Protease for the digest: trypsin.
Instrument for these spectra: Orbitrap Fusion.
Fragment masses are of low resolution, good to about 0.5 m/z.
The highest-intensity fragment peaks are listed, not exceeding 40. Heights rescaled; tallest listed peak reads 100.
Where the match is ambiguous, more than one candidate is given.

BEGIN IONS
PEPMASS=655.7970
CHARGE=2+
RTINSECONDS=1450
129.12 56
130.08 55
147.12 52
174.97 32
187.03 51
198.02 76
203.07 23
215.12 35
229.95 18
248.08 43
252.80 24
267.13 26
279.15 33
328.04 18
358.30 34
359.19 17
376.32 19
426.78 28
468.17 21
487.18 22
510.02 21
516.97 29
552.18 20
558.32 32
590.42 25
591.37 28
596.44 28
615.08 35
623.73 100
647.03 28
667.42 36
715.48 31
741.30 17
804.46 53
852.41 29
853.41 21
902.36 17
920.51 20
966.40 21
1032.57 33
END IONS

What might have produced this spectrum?
#1 MM(ox)LDHYQQTK 90%
#2 M(ox)MLDHYQQTK 10%

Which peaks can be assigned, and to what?
y1 (147.12), y2 (248.08), y3 (376.32), y5 (667.42), y6 (804.46), y8 (1032.57), y8(2+) (516.97), y9(2+) (590.42), b2 (279.15), y1-H2O (129.12), y3-H2O (358.30), y7-NH3 (902.36), parent-H2O(2+) (647.03)

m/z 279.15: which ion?
m/z 279.15: b2, the first 2 residues (MM), charge 1+.

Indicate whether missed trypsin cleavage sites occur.
Zero.

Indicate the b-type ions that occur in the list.
b2.

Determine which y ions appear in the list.
y1, y2, y3, y5, y6, y8 and y9.